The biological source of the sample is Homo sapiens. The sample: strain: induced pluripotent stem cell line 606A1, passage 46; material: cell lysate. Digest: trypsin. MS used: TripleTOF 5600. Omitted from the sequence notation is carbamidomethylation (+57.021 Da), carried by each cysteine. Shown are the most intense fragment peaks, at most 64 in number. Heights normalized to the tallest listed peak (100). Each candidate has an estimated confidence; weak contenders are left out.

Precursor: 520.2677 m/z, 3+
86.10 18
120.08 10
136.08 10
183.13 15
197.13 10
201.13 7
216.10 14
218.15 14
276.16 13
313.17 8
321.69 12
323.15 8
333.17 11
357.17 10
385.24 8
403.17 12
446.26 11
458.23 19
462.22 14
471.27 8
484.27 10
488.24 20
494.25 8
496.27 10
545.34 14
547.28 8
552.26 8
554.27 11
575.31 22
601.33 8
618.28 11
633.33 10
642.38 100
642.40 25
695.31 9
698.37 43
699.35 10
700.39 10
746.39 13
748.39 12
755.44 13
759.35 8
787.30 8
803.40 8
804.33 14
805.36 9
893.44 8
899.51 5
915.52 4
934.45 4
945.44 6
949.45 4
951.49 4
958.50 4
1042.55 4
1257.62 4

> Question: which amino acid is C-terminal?
K, lysine.

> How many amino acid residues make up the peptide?
13 residues.

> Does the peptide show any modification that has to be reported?
No.

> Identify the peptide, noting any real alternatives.
NTLEWCLPVIDAK
Probability correct: 0.99

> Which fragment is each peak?
86.10 → imm(L/I)
201.13 → y2-NH3
216.10 → b2
218.15 → y2
321.69 → y6 2+
446.26 → y4
458.23 → b4
545.34 → y5
642.38 → y6
787.30 → b6-NH3
804.33 → b6

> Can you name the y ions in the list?
y2, y4, y5 and y6.